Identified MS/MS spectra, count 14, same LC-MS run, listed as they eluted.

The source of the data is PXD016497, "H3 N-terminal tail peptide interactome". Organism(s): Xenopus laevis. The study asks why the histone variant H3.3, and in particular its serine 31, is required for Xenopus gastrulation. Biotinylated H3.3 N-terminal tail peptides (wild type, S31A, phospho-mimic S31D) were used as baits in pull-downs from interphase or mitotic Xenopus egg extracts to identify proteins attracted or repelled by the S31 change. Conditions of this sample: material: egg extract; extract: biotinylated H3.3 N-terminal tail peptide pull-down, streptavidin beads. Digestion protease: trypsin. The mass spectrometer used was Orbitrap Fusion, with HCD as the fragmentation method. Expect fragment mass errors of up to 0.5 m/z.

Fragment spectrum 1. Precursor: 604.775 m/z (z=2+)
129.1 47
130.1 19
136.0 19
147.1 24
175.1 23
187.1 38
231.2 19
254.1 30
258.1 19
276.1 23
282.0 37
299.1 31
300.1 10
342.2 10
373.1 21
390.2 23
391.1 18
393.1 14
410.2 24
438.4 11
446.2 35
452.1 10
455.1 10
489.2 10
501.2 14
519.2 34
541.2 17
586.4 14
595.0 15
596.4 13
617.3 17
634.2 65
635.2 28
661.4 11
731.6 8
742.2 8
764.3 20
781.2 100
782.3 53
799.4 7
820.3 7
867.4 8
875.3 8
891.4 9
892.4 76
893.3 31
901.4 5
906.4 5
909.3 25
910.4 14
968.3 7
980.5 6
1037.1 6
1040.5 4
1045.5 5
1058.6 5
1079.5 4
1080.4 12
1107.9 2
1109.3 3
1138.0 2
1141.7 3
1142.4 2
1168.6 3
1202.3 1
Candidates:
- EGLQFDENEK (0.99)
Observed mass: 1207.535 Da
Identified fragments: y1-18 (129.1), y1 (147.1), b2 (187.1), y2-18 (258.1), y2 (276.1), b3-18 (282.0), b3 (300.1), y3-17 (373.1), y3 (390.2), b4-18 (410.2), y7-18(2+) (446.2), y7(2+) (455.1), y4-18 (501.2), y4 (519.2), y5 (634.2), y5 isotope (635.2), y6-17 (764.3), y6 (781.2), y6 isotope (782.3), y7-18 (891.4), y7-17 (892.4), y7-17 isotope (893.3), y7 (909.3), y7 isotope (910.4), b9-17 (1045.5), y9 (1079.5)

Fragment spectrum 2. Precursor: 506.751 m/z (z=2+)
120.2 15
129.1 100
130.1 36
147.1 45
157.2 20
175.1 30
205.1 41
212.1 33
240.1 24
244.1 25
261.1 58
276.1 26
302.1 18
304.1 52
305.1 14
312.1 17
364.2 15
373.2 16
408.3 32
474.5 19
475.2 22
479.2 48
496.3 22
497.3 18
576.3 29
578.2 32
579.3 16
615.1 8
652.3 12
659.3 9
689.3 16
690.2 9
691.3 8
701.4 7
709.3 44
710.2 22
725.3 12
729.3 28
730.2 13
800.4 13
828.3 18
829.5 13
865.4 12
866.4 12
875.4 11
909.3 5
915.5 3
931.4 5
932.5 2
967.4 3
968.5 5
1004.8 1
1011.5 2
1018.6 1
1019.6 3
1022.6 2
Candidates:
- M(+15.99)GVMVAFNK (0.99)
Observed mass: 1011.487 Da
Identified fragments: imm(F) (120.2), y1-18 (129.1), y1 (147.1), b2 (205.1), y4(2+) (240.1), y2-17 (244.1), y2 (261.1), a3 (276.1), b3 (304.1), y3 (408.3), y4 (479.2), y5 (578.2), y5 isotope (579.3), y6 (709.3), y6 isotope (710.2), y8 (865.4)

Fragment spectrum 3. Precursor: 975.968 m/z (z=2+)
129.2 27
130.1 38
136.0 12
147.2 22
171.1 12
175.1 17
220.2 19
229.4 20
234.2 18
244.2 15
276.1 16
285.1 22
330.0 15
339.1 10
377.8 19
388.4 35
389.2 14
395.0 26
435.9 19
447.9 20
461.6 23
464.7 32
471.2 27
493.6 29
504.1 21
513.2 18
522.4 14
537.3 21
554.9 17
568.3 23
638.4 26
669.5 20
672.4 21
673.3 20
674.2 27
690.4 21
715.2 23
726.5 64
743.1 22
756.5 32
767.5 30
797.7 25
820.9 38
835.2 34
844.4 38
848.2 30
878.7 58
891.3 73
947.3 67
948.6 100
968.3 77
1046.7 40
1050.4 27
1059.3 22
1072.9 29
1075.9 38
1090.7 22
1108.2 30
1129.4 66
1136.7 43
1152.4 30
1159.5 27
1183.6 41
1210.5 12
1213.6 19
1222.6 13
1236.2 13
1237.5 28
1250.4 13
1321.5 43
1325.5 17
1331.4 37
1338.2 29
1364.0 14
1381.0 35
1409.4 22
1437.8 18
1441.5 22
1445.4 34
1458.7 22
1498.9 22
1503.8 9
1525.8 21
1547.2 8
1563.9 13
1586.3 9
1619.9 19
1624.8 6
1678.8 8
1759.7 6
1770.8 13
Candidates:
- AVNYSELDKDTPNDLEK (0.90)
Observed mass: 1949.921 Da
Identified fragments: y1-18 (129.2), imm(Y) (136.0), y1 (147.2), b2 (171.1), y2 (276.1), b3 (285.1), y3 (389.2), y4 (504.1), y6 (715.2), y15(2+) (891.3), y9 (1059.3), y13 (1503.8)

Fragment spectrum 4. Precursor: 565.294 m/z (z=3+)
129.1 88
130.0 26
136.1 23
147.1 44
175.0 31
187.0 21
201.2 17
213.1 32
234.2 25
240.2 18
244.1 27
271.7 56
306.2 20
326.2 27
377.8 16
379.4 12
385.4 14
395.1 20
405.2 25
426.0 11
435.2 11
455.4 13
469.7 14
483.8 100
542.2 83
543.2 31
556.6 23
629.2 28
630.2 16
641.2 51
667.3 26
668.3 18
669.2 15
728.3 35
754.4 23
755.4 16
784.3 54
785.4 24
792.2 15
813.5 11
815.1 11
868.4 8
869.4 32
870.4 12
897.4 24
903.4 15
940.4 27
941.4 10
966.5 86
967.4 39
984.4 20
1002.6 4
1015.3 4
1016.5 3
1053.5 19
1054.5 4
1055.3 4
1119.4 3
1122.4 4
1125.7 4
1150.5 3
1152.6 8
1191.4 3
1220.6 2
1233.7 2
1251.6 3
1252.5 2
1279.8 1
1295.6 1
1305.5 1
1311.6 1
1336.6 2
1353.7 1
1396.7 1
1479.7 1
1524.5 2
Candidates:
- KQGEEGVPDLVHVMR (0.99)
Observed mass: 1692.860 Da
Identified fragments: b2(2+) (129.1), y1 (175.0), y4(2+) (271.7), y2 or b6-18(2+) (306.2), y6(2+) (377.8), y3 (405.2), y7(2+) (435.2), y8(2+) (483.8), y4 (542.2), y4 isotope (543.2), b6 (629.2), y5 (641.2), b7 (728.3), y6 (754.4), y7 (869.4), y7 isotope (870.4), b9 (940.4), b9 isotope (941.4), y8 (966.5), y8 isotope (967.4), b10 (1053.5), b10 isotope (1054.5), y10 (1122.4), b11 (1152.6), y11 (1251.6), y11 isotope (1252.5)

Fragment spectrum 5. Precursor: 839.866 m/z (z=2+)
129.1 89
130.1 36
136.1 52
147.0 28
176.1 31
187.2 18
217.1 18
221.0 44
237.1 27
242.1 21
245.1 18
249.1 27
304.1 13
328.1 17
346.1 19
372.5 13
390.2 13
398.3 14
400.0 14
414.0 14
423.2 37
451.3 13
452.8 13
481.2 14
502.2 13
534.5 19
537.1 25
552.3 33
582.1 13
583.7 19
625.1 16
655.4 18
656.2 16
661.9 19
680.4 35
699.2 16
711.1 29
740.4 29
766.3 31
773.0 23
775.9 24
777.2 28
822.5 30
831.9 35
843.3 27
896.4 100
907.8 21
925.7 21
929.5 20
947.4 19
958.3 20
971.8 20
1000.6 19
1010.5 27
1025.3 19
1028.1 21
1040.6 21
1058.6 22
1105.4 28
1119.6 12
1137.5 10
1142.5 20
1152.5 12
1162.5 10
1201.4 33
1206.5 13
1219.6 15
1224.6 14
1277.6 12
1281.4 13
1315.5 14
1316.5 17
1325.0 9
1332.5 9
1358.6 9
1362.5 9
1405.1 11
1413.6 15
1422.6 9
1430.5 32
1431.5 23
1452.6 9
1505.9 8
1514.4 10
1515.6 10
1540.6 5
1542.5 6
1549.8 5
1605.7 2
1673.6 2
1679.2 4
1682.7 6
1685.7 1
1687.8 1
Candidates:
- FTDNDQDYQEYLK (0.99)
Observed mass: 1677.717 Da
Identified fragments: y1-18 (129.1), imm(Y) (136.1), y1 (147.0), a2 (221.0), y2-18 (242.1), b2 (249.1), b3-18 (346.1), y3 (423.2), y4 (552.3), y5 (680.4), y12(2+) (766.3), y6 (843.3), y7 (958.3), y9 (1201.4), y10 (1315.5), y11 (1430.5), y11 isotope (1431.5), b12-17 (1515.6)

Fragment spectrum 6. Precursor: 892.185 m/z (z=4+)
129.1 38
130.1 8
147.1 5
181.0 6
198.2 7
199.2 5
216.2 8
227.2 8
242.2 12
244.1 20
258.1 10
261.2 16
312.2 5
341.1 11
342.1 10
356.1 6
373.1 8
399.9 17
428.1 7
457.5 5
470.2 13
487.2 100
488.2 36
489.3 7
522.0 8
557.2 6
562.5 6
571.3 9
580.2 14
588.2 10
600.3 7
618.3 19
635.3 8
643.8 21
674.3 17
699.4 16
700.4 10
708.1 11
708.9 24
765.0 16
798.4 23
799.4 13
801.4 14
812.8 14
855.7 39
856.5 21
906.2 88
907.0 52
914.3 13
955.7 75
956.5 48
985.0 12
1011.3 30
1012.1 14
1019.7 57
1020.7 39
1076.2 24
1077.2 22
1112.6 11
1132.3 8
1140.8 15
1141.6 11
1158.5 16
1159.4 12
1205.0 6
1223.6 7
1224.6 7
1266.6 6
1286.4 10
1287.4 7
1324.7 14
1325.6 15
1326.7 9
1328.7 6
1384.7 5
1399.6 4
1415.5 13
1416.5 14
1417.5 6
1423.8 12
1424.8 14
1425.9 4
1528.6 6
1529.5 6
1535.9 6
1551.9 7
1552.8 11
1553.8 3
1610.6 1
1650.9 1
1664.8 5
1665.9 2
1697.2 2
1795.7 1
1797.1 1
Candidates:
- KSPDEDQNEDQELQVTSTVRPEEIPTIPENK (0.99)
Observed mass: 3564.711 Da
Identified fragments: y1-18 (129.1), y1 (147.1), b2-18 (198.2), b2 (216.2), y2-17 or y4(2+) (244.1), y2 (261.2), y3-17 (373.1), y7(2+) (399.9), b4 (428.1), y4-17 (470.2), y4 (487.2), y4 isotope (488.2), b5 (557.2), b10(2+) (580.2), y5 (600.3), b11(2+) (643.8), b13(2+) (765.0), y7 (798.4), y7 isotope (799.4), y15(2+) (855.7), y16(2+) (906.2), b8 (914.3), y17(2+) (955.7), y18(2+) (1019.7), y19(2+) (1076.2), y20(2+) or b30(3+) (1140.8), b10 (1158.5), b10 isotope (1159.4), y21(2+) (1205.0), y11 (1266.6), b11 (1286.4), b11 isotope (1287.4), b24(2+) (1384.7), b12 (1415.5), b12 isotope (1416.5), b13 (1528.6), b13 isotope (1529.5)

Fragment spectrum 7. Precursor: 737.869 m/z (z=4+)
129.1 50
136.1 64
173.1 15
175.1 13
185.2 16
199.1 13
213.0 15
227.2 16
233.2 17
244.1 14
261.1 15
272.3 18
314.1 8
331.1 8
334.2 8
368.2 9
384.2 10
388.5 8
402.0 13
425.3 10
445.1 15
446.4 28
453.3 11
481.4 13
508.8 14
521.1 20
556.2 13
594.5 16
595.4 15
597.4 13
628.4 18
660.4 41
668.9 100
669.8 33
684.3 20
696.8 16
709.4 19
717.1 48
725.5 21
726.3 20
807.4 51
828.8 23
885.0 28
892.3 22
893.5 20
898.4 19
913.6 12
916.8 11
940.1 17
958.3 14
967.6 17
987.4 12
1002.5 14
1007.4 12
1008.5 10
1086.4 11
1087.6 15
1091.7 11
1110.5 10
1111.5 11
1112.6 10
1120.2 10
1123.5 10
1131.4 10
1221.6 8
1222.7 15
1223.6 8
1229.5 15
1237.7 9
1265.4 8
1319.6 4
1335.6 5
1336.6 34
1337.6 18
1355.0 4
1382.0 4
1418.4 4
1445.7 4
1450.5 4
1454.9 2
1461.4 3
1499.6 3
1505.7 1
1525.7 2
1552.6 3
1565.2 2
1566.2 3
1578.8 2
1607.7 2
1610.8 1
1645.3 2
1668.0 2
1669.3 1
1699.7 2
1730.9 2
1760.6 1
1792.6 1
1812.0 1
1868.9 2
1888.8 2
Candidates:
- VKPAQALIDNDGLYNPECDTNGVFKAR (0.90)
Observed mass: 2947.447 Da
Identified fragments: imm(Y) (136.1), y1 (175.1), y4(2+) (261.1), a4 (368.2), y4 (521.1), y13-18(2+) or y13-17(2+) (717.1), y14(2+) (807.4), y8 or y16(2+) (892.3), y9 (1007.4), y10 (1110.5), y11-18 (1221.6), b12 (1222.7), b12 isotope (1223.6), y12-17 (1319.6), b13 (1335.6), y12 (1336.6), y12 isotope (1337.6), y13 (1450.5)

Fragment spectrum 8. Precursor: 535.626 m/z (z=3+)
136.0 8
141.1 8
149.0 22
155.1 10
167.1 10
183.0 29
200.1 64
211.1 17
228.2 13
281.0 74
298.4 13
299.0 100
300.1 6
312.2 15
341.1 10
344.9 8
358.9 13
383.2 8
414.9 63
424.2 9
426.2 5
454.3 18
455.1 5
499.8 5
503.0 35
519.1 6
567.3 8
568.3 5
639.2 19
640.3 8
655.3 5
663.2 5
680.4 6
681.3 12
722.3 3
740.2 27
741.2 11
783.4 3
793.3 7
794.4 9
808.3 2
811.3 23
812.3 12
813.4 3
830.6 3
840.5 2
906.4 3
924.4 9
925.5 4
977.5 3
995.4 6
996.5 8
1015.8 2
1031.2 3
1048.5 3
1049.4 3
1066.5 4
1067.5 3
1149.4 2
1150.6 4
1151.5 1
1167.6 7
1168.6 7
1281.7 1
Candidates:
- NLPLTAALATSQNYK (0.99)
Observed mass: 1603.856 Da
Identified fragments: imm(Y) (136.0), a2 (200.1), b2-17 (211.1), b2 (228.2), b7(2+) (341.1), y3 (424.2), y5 (639.2), y5 isotope (640.3), y13-18(2+) (680.4), b7 (681.3), y6-18 (722.3), y6 (740.2), y6 isotope (741.2), y7-18 (793.3), b8 (794.4), y7 (811.3), y7 isotope (812.3), y8-18 (906.4), y8 (924.4), y8 isotope (925.5), y9-18 (977.5), y9 (995.4), y10-18 (1048.5), y10 (1066.5), y10 isotope (1067.5), y11-17 (1150.6), y11-17 isotope (1151.5), y11 (1167.6)

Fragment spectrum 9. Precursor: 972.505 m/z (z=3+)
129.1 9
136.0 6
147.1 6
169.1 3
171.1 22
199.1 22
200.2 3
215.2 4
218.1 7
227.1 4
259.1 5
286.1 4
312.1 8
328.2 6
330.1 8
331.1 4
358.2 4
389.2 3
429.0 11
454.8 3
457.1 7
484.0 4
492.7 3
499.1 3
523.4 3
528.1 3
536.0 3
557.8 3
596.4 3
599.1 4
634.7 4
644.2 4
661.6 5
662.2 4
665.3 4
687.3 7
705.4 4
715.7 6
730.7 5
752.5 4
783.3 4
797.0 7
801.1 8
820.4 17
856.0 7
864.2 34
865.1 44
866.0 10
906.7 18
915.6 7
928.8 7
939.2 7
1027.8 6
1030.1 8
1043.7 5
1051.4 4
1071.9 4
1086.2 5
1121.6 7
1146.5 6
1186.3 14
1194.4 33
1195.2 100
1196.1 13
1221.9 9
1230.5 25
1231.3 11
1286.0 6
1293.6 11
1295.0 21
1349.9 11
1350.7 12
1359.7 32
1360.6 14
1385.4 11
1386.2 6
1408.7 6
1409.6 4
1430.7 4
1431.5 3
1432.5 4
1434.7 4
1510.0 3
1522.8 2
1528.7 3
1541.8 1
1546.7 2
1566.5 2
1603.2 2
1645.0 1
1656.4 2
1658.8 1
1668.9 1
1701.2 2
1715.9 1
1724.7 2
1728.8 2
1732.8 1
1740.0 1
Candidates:
- VVEEAPSTFLDPETRRAMGEQAVALAK (0.90)
Observed mass: 2914.493 Da
Identified fragments: y1-18 (129.1), y1 (147.1), a2 (171.1), b2 (199.1), y2 (218.1), b3 (328.2), b4 (457.1), y23(3+) (820.4), y16(2+) (864.2), y25(3+) (906.7), y22(2+) (1194.4), y23(2+) (1230.5), b24(2+) (1293.6), y24(2+) (1295.0), b25(2+) (1349.9), b26(2+) (1385.4), y26(2+) (1408.7)

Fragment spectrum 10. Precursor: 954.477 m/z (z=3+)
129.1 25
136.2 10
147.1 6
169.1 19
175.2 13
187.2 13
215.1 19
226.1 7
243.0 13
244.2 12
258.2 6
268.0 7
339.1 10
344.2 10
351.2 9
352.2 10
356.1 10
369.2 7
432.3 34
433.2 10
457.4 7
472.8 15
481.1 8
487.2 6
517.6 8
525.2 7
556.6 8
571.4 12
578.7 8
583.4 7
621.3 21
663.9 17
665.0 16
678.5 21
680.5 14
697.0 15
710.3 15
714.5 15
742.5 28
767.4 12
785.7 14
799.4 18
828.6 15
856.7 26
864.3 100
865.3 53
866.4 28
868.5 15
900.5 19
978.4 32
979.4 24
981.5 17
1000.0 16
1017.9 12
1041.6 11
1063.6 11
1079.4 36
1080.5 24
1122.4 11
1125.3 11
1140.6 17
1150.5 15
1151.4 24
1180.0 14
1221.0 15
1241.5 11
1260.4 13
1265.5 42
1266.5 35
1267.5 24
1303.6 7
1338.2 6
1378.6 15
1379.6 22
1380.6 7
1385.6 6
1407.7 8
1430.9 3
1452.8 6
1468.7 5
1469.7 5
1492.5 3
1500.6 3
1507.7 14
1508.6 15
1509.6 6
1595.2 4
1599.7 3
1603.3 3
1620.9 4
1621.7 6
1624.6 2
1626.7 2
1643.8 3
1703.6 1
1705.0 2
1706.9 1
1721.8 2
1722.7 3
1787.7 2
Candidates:
- KNIMEKEPAVTIEIDATNPGYDAWR (0.99)
Observed mass: 2860.409 Da
Identified fragments: imm(Y) (136.2), a2 (215.1), b2-17 (226.1), b2 (243.0), b3-17 (339.1), b3 (356.1), y3 (432.3), y3 isotope (433.2), b4 (487.2), b11(2+) (621.3), y5 (710.3), b13(2+) (742.5), y6 (767.4), b14(2+) (799.4), b15(2+) (856.7), y7 (864.3), y7 isotope (865.3), y8 (978.4), y8 isotope (979.4), b9 (1041.6), y9 (1079.4), y9 isotope (1080.5), b10 (1140.6), y10 (1150.5), b11 (1241.5), y11 (1265.5), y11 isotope (1266.5), y12 (1378.6), y13 (1507.7), y13 isotope (1508.6), y15 (1721.8), y15 isotope (1722.7)

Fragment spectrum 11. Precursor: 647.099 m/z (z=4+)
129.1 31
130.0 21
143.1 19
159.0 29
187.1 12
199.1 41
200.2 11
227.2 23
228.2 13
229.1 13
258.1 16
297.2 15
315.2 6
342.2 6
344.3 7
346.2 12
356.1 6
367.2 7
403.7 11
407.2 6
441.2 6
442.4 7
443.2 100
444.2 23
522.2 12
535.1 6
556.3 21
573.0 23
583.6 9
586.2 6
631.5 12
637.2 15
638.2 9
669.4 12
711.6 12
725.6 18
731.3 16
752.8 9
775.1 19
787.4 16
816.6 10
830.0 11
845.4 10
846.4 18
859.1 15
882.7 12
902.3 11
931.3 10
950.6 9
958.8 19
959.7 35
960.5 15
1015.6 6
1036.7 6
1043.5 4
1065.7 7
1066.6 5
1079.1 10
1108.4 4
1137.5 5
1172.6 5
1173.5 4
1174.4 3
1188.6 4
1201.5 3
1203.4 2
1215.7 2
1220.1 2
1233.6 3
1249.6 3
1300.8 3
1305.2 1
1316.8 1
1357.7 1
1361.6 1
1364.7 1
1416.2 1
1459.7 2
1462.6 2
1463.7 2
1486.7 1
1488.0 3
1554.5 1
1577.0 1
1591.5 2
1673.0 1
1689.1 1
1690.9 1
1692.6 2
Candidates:
- LLVEMEKSLEKGESIDDLIPAQK (0.99)
Observed mass: 2584.367 Da
Identified fragments: y1-18 (129.1), a2 (199.1), b2 (227.2), y2-17 (258.1), y3 (346.2), y4 (443.2), y4 isotope (444.2), b9(2+) (522.2), y5 (556.3), b5 (586.2), y6 (669.4), b14(2+) or y21(3+) (787.4), b17(2+) (958.8), b9 (1043.5), b10 (1172.6), b10 isotope (1173.5), b11 (1300.8), b12 (1357.7), b13 (1486.7)

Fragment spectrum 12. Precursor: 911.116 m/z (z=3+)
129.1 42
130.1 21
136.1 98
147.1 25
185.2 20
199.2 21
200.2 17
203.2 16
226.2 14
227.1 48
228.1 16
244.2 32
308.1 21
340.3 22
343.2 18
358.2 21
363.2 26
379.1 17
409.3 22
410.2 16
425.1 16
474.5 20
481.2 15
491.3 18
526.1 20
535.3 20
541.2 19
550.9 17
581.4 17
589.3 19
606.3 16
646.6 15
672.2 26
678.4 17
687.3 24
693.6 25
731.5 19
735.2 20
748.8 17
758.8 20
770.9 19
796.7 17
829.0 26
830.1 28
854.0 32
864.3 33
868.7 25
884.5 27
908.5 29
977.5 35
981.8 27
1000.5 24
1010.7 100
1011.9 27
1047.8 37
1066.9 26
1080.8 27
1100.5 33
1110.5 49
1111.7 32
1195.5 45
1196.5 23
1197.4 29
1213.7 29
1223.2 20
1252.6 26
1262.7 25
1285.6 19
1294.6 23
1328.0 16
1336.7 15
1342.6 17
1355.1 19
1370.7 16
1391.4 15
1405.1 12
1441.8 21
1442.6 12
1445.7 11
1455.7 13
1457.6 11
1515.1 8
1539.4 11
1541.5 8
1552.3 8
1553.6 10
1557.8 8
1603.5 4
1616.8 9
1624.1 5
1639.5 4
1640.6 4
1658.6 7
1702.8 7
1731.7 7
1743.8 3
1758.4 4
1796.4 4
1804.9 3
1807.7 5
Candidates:
- ATPELSIGEFESQELHVESATLSEK (0.99)
Observed mass: 2730.326 Da
Identified fragments: y1-18 (129.1), y1 (147.1), y3 (363.2), y10(2+) (550.9), b6-18 (581.4), y12(2+) (672.2), y23(3+) (854.0), y8 (864.3), y17(2+) (981.8), y18(2+) (1010.7), y19(2+) (1066.9), y10 (1100.5), y20(2+) (1110.5), y11 (1213.7), y12 (1342.6), y14 (1557.8)

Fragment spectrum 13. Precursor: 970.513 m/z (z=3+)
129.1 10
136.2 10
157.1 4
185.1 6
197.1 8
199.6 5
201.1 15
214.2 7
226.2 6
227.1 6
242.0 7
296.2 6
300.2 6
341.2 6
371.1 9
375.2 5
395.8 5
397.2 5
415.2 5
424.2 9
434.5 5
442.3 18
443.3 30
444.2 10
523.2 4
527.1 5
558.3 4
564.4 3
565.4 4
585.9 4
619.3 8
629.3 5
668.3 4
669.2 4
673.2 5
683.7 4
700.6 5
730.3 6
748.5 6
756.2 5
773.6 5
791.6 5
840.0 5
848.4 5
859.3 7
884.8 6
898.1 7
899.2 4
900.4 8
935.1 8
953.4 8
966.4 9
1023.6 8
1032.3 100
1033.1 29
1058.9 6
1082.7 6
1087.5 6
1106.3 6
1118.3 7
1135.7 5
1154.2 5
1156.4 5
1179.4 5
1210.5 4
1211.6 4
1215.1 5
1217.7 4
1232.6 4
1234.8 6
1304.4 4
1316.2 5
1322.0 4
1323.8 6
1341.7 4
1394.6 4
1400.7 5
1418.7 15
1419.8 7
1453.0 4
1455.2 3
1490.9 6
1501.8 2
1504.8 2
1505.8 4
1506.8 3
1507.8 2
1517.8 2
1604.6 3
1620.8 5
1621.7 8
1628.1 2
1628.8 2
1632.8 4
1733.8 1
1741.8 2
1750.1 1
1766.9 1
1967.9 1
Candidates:
- AEVAAIYEPPQIGTQNSLQLLDDPKAK (0.99)
Observed mass: 2908.517 Da
Identified fragments: y1-18 (129.1), imm(Y) (136.2), b2 (201.1), b3 (300.2), b4 (371.1), b5-18 or b8(2+) (424.2), b5 (442.3), y4 (443.3), y4 isotope (444.2), y5 (558.3), y6 (673.2), y17(2+) (935.1), y19(2+) (1032.3), y12-18 (1323.8), y12 (1341.7)

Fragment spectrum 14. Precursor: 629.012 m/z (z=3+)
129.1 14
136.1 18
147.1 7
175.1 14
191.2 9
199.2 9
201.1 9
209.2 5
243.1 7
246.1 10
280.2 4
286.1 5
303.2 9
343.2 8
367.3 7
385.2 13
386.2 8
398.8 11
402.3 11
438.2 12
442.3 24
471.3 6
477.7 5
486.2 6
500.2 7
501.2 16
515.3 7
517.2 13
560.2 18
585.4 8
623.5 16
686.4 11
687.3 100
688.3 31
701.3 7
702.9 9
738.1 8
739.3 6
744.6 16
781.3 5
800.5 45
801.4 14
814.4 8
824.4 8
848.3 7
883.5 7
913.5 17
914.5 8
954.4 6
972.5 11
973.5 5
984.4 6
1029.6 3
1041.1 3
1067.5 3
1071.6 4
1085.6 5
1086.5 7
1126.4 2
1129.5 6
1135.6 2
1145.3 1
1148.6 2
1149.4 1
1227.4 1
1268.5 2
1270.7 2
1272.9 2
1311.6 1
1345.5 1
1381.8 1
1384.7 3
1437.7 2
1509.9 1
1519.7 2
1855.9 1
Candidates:
- MSQVAPSLSALIGEVVGAR (0.99)
Observed mass: 1884.014 Da
Identified fragments: y1 (175.1), b2-18 (201.1), y2 (246.1), y3-17 (286.1), y3 (303.2), y4-17 (385.2), y4 (402.3), b9-18(2+) (442.3), b10-18(2+) (477.7), b5-17 (500.2), y5 (501.2), b5 (517.2), y7 (687.3), y7 isotope (688.3), b7 (701.3), y8 (800.5), y8 isotope (801.4), b8 (814.4), b9-18 (883.5), y9 (913.5), y9 isotope (914.5), b10-18 (954.4), b10 (972.5), b10 isotope (973.5), y10 (984.4), b11-18 (1067.5), y11 (1071.6), b11 (1085.6), b14 (1384.7)